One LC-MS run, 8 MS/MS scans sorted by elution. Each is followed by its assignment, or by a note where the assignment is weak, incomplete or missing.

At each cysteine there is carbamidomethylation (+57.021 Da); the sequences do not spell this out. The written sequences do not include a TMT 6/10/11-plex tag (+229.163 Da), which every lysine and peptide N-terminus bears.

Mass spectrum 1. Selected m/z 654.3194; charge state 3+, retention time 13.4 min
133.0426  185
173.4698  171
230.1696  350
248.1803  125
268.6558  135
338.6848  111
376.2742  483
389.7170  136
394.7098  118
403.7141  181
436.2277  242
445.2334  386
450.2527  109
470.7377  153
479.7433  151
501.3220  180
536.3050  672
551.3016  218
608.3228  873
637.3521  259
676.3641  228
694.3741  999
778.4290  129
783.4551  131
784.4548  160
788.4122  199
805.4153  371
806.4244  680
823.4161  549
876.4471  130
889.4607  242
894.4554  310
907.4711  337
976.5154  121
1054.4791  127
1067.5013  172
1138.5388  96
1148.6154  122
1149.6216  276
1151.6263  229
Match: GYTGPTTCAQ[+0.9840]GTCK
Confidence: firm
Runners-up: -
Precursor error: -3.7 ppm | Matched intensity: 70% | Protein's organism: Chaetomium thermophilum | Observed mass: 1959.936 Da
Ion assignments:
133.0426  185 [imm(C(cam))]
173.4698  171 [?]
230.1696  350 [intact tag]
248.1803  125 [?]
268.6558  135 [y2(2+)]
338.6848  111 [y4-18(2+)]
376.2742  483 [y1]
389.7170  136 [?]
394.7098  118 [?]
403.7141  181 [?]
436.2277  242 [?]
445.2334  386 [?]
450.2527  109 [b2]
470.7377  153 [?]
479.7433  151 [?]
501.3220  180 [?]
536.3050  672 [y2]
551.3016  218 [b3]
608.3228  873 [b4]
637.3521  259 [y3]
676.3641  228 [y4-18]
694.3741  999 [y4]
778.4290  129 [a6]
783.4551  131 [?]
784.4548  160 [?]
788.4122  199 [b6-18]
805.4153  371 [?]
806.4244  680 [b6]
823.4161  549 [y5]
876.4471  130 [y6-18]
889.4607  242 [b7-18]
894.4554  310 [y6]
907.4711  337 [b7]
976.5154  121 [?]
1054.4791  127 [y7]
1067.5013  172 [b8]
1138.5388  96 [b9]
1148.6154  122 [?]
1149.6216  276 [?]
1151.6263  229 [?]

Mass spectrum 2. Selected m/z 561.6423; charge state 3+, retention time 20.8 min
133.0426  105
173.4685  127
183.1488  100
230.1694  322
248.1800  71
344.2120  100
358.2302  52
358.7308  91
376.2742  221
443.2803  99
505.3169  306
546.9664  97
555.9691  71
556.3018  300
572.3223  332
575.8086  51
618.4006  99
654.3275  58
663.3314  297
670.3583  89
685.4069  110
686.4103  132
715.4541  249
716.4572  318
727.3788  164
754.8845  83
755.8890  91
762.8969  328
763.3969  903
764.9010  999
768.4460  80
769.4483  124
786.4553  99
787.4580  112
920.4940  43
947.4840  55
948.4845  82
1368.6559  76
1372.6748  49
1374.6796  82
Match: unknown
Observed mass: 1681.905 Da

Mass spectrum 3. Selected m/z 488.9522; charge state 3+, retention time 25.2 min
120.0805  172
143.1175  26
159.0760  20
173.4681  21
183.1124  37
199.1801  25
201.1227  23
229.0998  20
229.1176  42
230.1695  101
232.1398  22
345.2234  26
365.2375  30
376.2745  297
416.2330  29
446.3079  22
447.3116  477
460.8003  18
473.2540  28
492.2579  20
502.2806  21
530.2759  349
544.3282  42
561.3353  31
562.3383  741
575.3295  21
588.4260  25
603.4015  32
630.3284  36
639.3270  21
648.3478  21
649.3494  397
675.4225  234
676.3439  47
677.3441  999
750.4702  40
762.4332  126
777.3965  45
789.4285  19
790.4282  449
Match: GEGGFLLN[+0.9840]AK
Confidence: firm
Runners-up: -
Precursor error: -2.9 ppm | Matched intensity: 88% | Protein's organism: Chaetomium thermophilum | Observed mass: 1463.835 Da
Ion assignments:
120.0805  172 [imm(F)]
143.1175  26 [?]
159.0760  20 [?]
173.4681  21 [?]
183.1124  37 [?]
199.1801  25 [?]
201.1227  23 [internal LN[+0.9840]-28]
229.0998  20 [?]
229.1176  42 [internal LN[+0.9840]]
230.1695  101 [intact tag]
232.1398  22 [?]
345.2234  26 [?]
365.2375  30 [?]
376.2745  297 [y1]
416.2330  29 [b2]
446.3079  22 [?]
447.3116  477 [y2]
460.8003  18 [?]
473.2540  28 [b3]
492.2579  20 [?]
502.2806  21 [a4]
530.2759  349 [b4]
544.3282  42 [y3-18]
561.3353  31 [?]
562.3383  741 [y3]
575.3295  21 [?]
588.4260  25 [?]
603.4015  32 [?]
630.3284  36 [?]
639.3270  21 [?]
648.3478  21 [?]
649.3494  397 [a5]
675.4225  234 [y4]
676.3439  47 [?]
677.3441  999 [b5]
750.4702  40 [?]
762.4332  126 [a6]
777.3965  45 [?]
789.4285  19 [?]
790.4282  449 [b6]

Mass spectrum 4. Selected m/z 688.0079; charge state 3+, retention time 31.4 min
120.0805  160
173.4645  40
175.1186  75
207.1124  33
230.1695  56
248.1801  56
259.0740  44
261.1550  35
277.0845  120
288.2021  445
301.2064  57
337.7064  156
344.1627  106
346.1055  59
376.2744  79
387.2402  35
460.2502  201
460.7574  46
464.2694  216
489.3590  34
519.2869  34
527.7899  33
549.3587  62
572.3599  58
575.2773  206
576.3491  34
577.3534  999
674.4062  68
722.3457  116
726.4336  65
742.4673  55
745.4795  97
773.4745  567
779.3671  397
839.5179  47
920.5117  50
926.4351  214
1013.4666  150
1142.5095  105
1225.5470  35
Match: AYLPVM[+15.9949]ESFGFN[+0.9840]GDLR
Confidence: firm
Runners-up: -
Precursor error: -3.0 ppm | Matched intensity: 83% | Protein's organism: Chaetomium thermophilum | Observed mass: 2061.002 Da
Ion assignments:
120.0805  160 [imm(F)]
173.4645  40 [?]
175.1186  75 [y1]
207.1124  33 [?]
230.1695  56 [intact tag]
248.1801  56 [?]
259.0740  44 [internal M[+15.9949]E-18]
261.1550  35 [?]
277.0845  120 [internal M[+15.9949]E]
288.2021  445 [y2]
301.2064  57 [b1]
337.7064  156 [?]
344.1627  106 [internal PVM[+15.9949]]
346.1055  59 [?]
376.2744  79 [?]
387.2402  35 [?]
460.2502  201 [y4]
460.7574  46 [?]
464.2694  216 [b2]
489.3590  34 [?]
519.2869  34 [?]
527.7899  33 [?]
549.3587  62 [a3]
572.3599  58 [?]
575.2773  206 [y5]
576.3491  34 [?]
577.3534  999 [b3]
674.4062  68 [b4]
722.3457  116 [y6]
726.4336  65 [?]
742.4673  55 [?]
745.4795  97 [a5]
773.4745  567 [b5]
779.3671  397 [y7]
839.5179  47 [?]
920.5117  50 [b6]
926.4351  214 [y8]
1013.4666  150 [y9]
1142.5095  105 [y10]
1225.5470  35 [y11-64]

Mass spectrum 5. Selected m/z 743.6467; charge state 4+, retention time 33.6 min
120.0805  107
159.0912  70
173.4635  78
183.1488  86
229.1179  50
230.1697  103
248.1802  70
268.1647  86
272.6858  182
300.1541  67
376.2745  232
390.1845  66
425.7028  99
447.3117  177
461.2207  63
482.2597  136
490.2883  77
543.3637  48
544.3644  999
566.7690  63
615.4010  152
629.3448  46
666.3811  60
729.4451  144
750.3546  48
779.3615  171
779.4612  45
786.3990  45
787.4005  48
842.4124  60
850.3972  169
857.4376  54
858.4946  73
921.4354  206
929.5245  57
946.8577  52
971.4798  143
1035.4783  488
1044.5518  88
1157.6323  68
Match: M[+15.9949]LCEAANPLGVDIAILDAENAPAK with an M+1 precursor
Confidence: firm
Runners-up: -
Matched intensity: 79% | Protein's organism: Chaetomium thermophilum | Observed mass: 2970.558 Da (M+1 peak)
Ion assignments:
120.0805  107 [?]
159.0912  70 [?]
173.4635  78 [?]
183.1488  86 [?]
229.1179  50 [internal DI]
230.1697  103 [intact tag]
248.1802  70 [?]
268.1647  86 [internal PLG]
272.6858  182 [y3(2+)]
300.1541  67 [internal DIA]
376.2745  232 [y1]
390.1845  66 [?]
425.7028  99 [?]
447.3117  177 [y2]
461.2207  63 [?]
482.2597  136 [internal PLGVD]
490.2883  77 [b2]
543.3637  48 [?]
544.3644  999 [y3]
566.7690  63 [?]
615.4010  152 [y4]
629.3448  46 [?]
666.3811  60 [?]
729.4451  144 [y5]
750.3546  48 [?]
779.3615  171 [b4]
779.4612  45 [?]
786.3990  45 [b5-64]
787.4005  48 [b5-64 iso1]
842.4124  60 [?]
850.3972  169 [b5]
857.4376  54 [b6-64]
858.4946  73 [y6]
921.4354  206 [b6]
929.5245  57 [y7]
946.8577  52 [?]
971.4798  143 [b7-64]
1035.4783  488 [b7]
1044.5518  88 [y8]
1157.6323  68 [y9]

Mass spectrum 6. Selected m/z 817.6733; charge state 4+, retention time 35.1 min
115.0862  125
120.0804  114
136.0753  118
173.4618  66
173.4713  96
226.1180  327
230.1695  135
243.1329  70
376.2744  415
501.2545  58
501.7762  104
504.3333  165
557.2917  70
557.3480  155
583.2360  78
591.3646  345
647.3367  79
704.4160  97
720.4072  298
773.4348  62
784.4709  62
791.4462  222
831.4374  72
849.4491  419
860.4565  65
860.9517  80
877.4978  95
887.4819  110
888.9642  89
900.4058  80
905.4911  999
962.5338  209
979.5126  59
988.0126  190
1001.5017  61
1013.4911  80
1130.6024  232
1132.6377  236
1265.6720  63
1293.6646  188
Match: IVDFSNPQYPTGPN[+0.9840]DFLGLLEESQK
Confidence: good
Runners-up: -
Precursor error: -3.4 ppm | Matched intensity: 86% | Protein's organism: Chaetomium thermophilum | Observed mass: 3266.664 Da
Ion assignments:
115.0862  125 [?]
120.0804  114 [imm(F)]
136.0753  118 [imm(Y)]
173.4618  66 [?]
173.4713  96 [?]
226.1180  327 [internal PQ]
230.1695  135 [intact tag]
243.1329  70 [internal LE]
376.2744  415 [y1]
501.2545  58 [?]
501.7762  104 [?]
504.3333  165 [y2]
557.2917  70 [?]
557.3480  155 [b3]
583.2360  78 [internal PTGPN[+0.9840]D]
591.3646  345 [y3]
647.3367  79 [?]
704.4160  97 [b4]
720.4072  298 [y4]
773.4348  62 [b5-18]
784.4709  62 [?]
791.4462  222 [b5]
831.4374  72 [y5-18]
849.4491  419 [y5]
860.4565  65 [y13(2+)]
860.9517  80 [y13(2+) iso1]
877.4978  95 [a6]
887.4819  110 [b6-18]
888.9642  89 [y14(2+)]
900.4058  80 [?]
905.4911  999 [b6]
962.5338  209 [y6]
979.5126  59 [?]
988.0126  190 [y16(2+)]
1001.5017  61 [?]
1013.4911  80 [?]
1130.6024  232 [b8]
1132.6377  236 [y8]
1265.6720  63 [a9]
1293.6646  188 [b9]

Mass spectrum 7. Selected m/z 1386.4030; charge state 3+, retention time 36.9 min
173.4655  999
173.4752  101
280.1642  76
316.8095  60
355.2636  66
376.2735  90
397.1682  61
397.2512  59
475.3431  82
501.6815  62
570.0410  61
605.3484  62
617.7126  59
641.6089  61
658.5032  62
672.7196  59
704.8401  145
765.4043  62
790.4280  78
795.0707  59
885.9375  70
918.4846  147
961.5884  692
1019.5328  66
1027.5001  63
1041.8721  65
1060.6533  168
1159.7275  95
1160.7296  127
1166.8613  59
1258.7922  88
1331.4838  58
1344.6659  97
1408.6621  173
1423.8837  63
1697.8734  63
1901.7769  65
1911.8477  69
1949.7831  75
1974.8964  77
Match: DLFGQQTM[+15.9949]NQPLSVLTGASAGATESFVVVPFELVK with an M+2 precursor
Confidence: good
Runners-up: -
Matched intensity: 41% | Protein's organism: Chaetomium thermophilum | Observed mass: 4156.187 Da (M+2 peak)
Ion assignments:
173.4655  999 [?]
173.4752  101 [?]
280.1642  76 [?]
316.8095  60 [?]
355.2636  66 [?]
376.2735  90 [y1]
397.1682  61 [?]
397.2512  59 [?]
475.3431  82 [y2]
501.6815  62 [?]
570.0410  61 [?]
605.3484  62 [b3]
617.7126  59 [?]
641.6089  61 [?]
658.5032  62 [?]
672.7196  59 [?]
704.8401  145 [?]
765.4043  62 [?]
790.4280  78 [b5]
795.0707  59 [?]
885.9375  70 [?]
918.4846  147 [b6]
961.5884  692 [y6]
1019.5328  66 [b7]
1027.5001  63 [?]
1041.8721  65 [?]
1060.6533  168 [y7]
1159.7275  95 [y8]
1160.7296  127 [y8 iso1]
1166.8613  59 [?]
1258.7922  88 [y9]
1331.4838  58 [?]
1344.6659  97 [b10-64]
1408.6621  173 [b10]
1423.8837  63 [?]
1697.8734  63 [?]
1901.7769  65 [?]
1911.8477  69 [?]
1949.7831  75 [?]
1974.8964  77 [?]

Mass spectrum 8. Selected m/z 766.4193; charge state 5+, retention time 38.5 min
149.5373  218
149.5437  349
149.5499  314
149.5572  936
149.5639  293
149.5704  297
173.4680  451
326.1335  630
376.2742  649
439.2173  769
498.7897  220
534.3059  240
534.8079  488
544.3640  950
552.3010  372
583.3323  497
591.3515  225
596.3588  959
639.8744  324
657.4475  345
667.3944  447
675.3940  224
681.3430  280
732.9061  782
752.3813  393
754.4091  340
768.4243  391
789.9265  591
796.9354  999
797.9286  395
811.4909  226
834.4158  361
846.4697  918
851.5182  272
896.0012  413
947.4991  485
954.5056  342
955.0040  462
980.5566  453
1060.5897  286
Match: MILHQIEALADAGVTDIVLAVNYRPEIM[+15.9949]EK with an M+1 precursor
Confidence: good
Runners-up: MILHQIEALADAGVTDIVLAVN[+0.9840]YRPEIM[+15.9949]EK - speculative
Matched intensity: 34% | Protein's organism: Chaetomium thermophilum | Observed mass: 3827.060 Da (M+1 peak)
Ion assignments for the leading candidate:
149.5373  218 [?]
149.5437  349 [?]
149.5499  314 [?]
149.5572  936 [?]
149.5639  293 [?]
149.5704  297 [?]
173.4680  451 [?]
326.1335  630 [?]
376.2742  649 [y1]
439.2173  769 [?]
498.7897  220 [?]
534.3059  240 [?]
534.8079  488 [?]
544.3640  950 [?]
552.3010  372 [?]
583.3323  497 [b8(2+)]
591.3515  225 [?]
596.3588  959 [?]
639.8744  324 [b9(2+)]
657.4475  345 [?]
667.3944  447 [?]
675.3940  224 [b10(2+)]
681.3430  280 [?]
732.9061  782 [b11(2+)]
752.3813  393 [?]
754.4091  340 [?]
768.4243  391 [b12(2+)]
789.9265  591 [?]
796.9354  999 [b13(2+)]
797.9286  395 [y11(2+)]
811.4909  226 [?]
834.4158  361 [?]
846.4697  918 [b14(2+)]
851.5182  272 [?]
896.0012  413 [?]
947.4991  485 [?]
954.5056  342 [b16(2+)]
955.0040  462 [b16(2+) iso1]
980.5566  453 [?]
1060.5897  286 [b18(2+)]

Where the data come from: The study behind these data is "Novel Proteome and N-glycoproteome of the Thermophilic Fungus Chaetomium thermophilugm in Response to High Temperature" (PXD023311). The sample was obtained from Thermochaetoides thermophila. Conditions of this sample: strain: CGMCC 3.17990; material: mycelium; medium: CCM medium; time: 3 days growth; temperature: 30, 50 and 55 °C mixed in one TMT set; fraction: 17. The proteins underwent trypsin digestion. Mass spectrometer: Q Exactive Plus. Fragmentation method: HCD.